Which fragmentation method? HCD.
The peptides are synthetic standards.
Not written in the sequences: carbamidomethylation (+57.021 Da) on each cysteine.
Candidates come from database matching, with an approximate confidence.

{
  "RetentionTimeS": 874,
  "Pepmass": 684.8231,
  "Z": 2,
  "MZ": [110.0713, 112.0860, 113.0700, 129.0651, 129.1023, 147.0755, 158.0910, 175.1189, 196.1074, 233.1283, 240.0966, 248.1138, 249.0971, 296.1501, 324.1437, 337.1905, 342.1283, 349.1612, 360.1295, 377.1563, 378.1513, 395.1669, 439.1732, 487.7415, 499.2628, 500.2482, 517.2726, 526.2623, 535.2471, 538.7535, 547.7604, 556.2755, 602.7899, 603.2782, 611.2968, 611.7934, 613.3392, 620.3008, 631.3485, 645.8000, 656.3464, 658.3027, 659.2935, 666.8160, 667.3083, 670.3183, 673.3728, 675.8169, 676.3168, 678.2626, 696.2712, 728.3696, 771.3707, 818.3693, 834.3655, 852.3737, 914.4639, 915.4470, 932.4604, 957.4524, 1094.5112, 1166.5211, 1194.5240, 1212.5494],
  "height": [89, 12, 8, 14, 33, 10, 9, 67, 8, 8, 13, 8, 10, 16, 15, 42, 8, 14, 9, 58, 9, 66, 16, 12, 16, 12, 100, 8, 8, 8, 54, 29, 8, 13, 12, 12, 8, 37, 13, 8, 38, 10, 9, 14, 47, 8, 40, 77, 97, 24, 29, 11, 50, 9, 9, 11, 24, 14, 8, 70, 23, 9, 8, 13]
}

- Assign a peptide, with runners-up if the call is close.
  EQHWDRPSASR
Match probability: 99%
Not ruled out: -

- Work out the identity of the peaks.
  110.0713 (Imm-H), 112.0860 (Imm-R-17), 158.0910 (y1-17), 175.1189 (y1), 240.0966 (b2-18), 296.1501 (internal-HW-28), 324.1437 (internal-HW), 337.1905 (y6^2+), 377.1563 (b3-18), 395.1669 (b3), 439.1732 (internal-HWD), 487.7415 (y8^2+), 499.2628 (y5-18), 500.2482 (y5-17), 517.2726 (y5), 547.7604 (y9-17^2+), 556.2755 (y9^2+), 611.2968 (y10-18^2+), 611.7934 (y10-17^2+), 620.3008 (y10^2+), 656.3464 (y6-17), 673.3728 (y6), 675.8169 (parent-18^2+), 676.3168 (parent-18^2+ M+1), 678.2626 (b5-18), 696.2712 (b5), 771.3707 (y7-17), 834.3655 (b6-18), 852.3737 (b6), 957.4524 (y8-17), 1094.5112 (y9-17), 1194.5240 (b10)

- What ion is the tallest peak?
  Assignment for m/z 517.2726: y5, i.e. the last 5 residues (PSASR), charge 1+.

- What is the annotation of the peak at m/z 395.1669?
  The ion b3 gives the peak at m/z 395.1669; it corresponds to the first 3 residues (EQH), charge 1+.

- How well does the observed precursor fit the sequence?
  That is an error of -1.0 ppm, since the calculated m/z is 684.8238.

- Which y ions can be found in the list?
  y1, y5, y6, y8, y9 and y10.